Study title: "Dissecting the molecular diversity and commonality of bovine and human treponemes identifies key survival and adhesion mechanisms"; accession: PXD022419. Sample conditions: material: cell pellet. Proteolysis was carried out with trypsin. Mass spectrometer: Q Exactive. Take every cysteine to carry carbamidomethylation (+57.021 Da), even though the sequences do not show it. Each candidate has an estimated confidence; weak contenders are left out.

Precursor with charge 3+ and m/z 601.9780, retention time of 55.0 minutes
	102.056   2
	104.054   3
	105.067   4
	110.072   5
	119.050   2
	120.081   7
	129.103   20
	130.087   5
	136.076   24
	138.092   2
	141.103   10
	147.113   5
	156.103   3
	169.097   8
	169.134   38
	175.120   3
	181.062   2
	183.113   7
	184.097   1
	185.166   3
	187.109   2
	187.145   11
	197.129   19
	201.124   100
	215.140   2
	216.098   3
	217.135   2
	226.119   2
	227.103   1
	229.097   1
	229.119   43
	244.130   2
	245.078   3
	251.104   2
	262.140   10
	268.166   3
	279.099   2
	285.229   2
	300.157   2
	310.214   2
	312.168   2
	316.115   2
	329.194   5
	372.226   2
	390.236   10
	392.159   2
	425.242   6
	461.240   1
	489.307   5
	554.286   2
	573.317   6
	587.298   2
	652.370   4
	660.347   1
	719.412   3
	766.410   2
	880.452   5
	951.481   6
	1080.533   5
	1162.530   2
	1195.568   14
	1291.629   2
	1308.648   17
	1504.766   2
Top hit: DLAPVLDEANNYVKDK (confident)
Theoretical neutral mass: 1802.9050 Da
Error: +3.9 ppm
Backbone bonds with an ion: 12 of 15
Order not shown by the fragments: D1-L2, P4-V5, E8-A9
Labelled peaks: immonium E 102.056; y1-H2O 129.103; y1-NH3 130.087; immonium Y 136.076; internal-AP-CO 141.103; y1 147.113; internal-AP 169.097; internal-PV-CO 169.134; y3-NH3²⁺ 187.109; internal-PV 197.129; a2 201.124; b2 229.119; y2-H2O 244.130; internal-DE 245.078; y2 262.140; internal-APV 268.166; b3 300.157; internal-PVL 310.214; internal-DEA 316.115; y3-H2O 372.226; y3 390.236; internal-NNY 392.159; internal-PVLD 425.242; y4 489.307; internal-PVLDE 554.286; y5 652.370; y6 766.410; y7 880.452; y9 1080.533; y10 1195.568; y11-NH3 1291.629; y11 1308.648; y13 1504.766